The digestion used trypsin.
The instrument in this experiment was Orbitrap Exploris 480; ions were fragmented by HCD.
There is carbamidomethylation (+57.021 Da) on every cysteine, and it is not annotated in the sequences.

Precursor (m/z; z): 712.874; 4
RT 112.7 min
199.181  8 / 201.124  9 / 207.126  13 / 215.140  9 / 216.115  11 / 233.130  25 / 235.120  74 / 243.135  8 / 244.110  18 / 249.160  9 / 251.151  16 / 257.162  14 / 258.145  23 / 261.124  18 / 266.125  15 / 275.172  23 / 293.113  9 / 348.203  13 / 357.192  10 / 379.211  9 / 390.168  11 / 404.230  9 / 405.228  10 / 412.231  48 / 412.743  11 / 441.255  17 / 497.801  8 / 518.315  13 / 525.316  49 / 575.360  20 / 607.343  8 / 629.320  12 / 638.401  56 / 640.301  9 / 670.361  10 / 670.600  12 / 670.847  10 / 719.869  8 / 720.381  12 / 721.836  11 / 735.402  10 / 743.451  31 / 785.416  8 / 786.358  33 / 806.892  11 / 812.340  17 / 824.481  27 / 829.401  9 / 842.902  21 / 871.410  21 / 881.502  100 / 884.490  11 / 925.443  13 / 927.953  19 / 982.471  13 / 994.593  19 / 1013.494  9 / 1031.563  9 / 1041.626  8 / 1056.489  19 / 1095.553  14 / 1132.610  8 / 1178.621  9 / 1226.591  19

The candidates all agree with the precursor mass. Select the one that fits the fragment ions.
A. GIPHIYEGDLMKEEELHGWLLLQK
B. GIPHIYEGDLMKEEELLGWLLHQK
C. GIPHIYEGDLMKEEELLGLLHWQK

Option B.

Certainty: very high, 99%
What each peak is: 881.50 -> y7, 235.12 -> internal PH, 638.40 -> y5, 525.32 -> y4, 412.23 -> y3, 824.48 -> y6, 275.17 -> y2, 258.15 -> y2-NH3, 871.41 -> b15^2, 927.95 -> b16^2, 994.59 -> y8, 1226.59 -> b11, 244.11 -> internal GW, 441.26 -> y7^2, 251.15 -> internal HI, 266.13 -> internal HQ, 257.16 -> y2-H2O, 1095.55 -> b10, 982.47 -> b9, 348.20 -> internal IPH, 518.32 -> b5, 207.13 -> internal PH-CO, 216.12 -> internal GW-CO, 412.74 -> y6^2, 806.89 -> b14^2, 357.19 -> internal LGW, 405.23 -> b4, 215.14 -> internal EL-CO, 404.23 -> y6-NH3^2, 293.11 -> internal YE, 379.21 -> internal LHQ, 243.14 -> internal EL, 497.80 -> y8^2